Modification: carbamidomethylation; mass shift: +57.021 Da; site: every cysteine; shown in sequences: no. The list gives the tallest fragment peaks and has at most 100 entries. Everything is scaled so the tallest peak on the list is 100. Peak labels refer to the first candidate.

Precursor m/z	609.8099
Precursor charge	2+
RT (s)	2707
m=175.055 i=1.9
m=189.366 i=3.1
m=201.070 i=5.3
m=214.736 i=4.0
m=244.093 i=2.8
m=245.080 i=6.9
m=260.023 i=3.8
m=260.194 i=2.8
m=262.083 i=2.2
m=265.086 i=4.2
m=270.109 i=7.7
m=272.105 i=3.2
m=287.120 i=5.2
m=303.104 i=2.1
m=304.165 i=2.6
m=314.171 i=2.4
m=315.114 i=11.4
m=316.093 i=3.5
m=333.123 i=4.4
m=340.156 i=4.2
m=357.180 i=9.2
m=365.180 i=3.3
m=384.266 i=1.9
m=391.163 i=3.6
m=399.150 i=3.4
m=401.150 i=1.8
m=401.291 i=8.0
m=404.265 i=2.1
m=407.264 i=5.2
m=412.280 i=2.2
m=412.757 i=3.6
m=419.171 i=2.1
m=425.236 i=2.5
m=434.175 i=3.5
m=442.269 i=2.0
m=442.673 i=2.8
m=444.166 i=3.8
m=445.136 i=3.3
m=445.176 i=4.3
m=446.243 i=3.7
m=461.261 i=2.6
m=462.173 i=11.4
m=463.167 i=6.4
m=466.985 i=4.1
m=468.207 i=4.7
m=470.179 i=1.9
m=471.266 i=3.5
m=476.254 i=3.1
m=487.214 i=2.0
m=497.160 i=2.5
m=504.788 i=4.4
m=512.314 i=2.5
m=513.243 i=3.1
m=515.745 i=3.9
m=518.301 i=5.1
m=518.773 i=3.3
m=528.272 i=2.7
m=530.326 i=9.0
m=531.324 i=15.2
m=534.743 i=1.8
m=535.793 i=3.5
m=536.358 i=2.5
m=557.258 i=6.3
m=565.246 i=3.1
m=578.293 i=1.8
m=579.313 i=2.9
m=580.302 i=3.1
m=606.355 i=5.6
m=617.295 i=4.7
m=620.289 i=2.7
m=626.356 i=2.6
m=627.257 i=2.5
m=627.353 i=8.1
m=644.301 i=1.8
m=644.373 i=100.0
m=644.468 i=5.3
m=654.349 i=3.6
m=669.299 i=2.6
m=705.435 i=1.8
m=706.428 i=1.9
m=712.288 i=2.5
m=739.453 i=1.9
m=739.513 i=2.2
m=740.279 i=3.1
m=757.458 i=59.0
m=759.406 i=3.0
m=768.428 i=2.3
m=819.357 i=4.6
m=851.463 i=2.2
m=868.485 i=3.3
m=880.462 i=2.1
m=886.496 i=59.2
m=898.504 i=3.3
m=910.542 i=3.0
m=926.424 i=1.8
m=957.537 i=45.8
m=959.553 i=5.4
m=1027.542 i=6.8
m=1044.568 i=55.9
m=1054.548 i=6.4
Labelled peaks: 401.291 is y3 +IIR; 530.326 is y4 +E; 644.373 is y5 +N; 757.458 is y6 +I; 886.496 is y7 +E; 957.537 is y8 +A; 1044.568 is y9 +S; 175.055 is b1 +[Carbamyl]-M; 262.083 is b2 +S; 333.123 is b3 +A; 462.173 is b4 +E; 384.266 is y3-NH3; 512.314 is y4-H2O; 626.356 is y5-H2O; 627.353 is y5-NH3; 314.171 is y5-NH3²⁺; 739.453 is y6-H2O; 868.485 is y7-H2O; 1027.542 is y9-NH3; 315.114 is b3-H2O; 244.093 is internal-NE; 357.180 is internal-EIN
Suggested sequence: [Carbamyl]-MSAEINEIIR, 85%
Modified residues: carbamylation on the N-terminus | Theoretical neutral mass: 1217.6074 Da | Precursor mass error: -1.8 ppm | Matched intensity: 59% | Cleavages seen: 7 of 9 | Neutral mass: 1217.605 Da

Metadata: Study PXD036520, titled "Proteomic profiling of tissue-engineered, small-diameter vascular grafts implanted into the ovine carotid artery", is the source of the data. Material from Ovis aries was analysed. The peptides come from proteins digested with trypsin. Spectra from timsTOF Pro.